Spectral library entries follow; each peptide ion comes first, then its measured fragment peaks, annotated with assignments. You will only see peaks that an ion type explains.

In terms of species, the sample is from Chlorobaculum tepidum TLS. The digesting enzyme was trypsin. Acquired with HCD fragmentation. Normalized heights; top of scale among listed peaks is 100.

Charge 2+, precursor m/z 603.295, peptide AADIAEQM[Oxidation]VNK
[185.128, 9] [int. IA] / [201.123, 41] [int. DI-CO] / [229.118, 20] [int. DI] / [258.108, 100] [b3] / [261.156, 25] [y2] / [300.156, 11] [int. ADI] / [329.145, 11] [int. AEQ] / [343.198, 31] [y3-NH3]
[371.193, 8] [b4] / [635.314, 14] [y5] / [700.363, 13] [y6-CH4SO] / [764.357, 23] [y6] / [771.399, 46] [y7-CH4SO] / [835.398, 76] [y7] / [948.481, 13] [y8] / [999.506, 11] [y9-CH4SO]
[1063.510, 12] [y9]
Conf.: almost certain

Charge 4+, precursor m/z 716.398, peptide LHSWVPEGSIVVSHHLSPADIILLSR
[199.108, 20] [int. PE-CO] / [201.124, 17] [int. SI] / [223.156, 20] [a2] / [225.097, 18] [int. HS] / [227.102, 31] [int. PE] / [251.150, 81] [b2] / [262.151, 18] [y2] / [274.119, 36] [int. SW]
[284.124, 30] [int. PEG] / [320.171, 18] [b3-H2O] / [338.182, 37] [b3] / [375.235, 40] [y3] / [488.319, 92] [y4] / [595.335, 19] [a5] / [601.404, 73] [y5] / [623.330, 100] [b5]
[714.485, 37] [y6] / [879.005, 54] [y16^2] / [900.551, 18] [y8] / [993.472, 18] [b9] / [997.604, 66] [y9] / [1007.582, 22] [y19^2] / [1084.638, 54] [y10] / [1120.622, 23] [y21^2]
[1197.719, 46] [y11] / [1334.783, 18] [y12] / [1335.776, 22] [y12 isotope]
Conf.: almost certain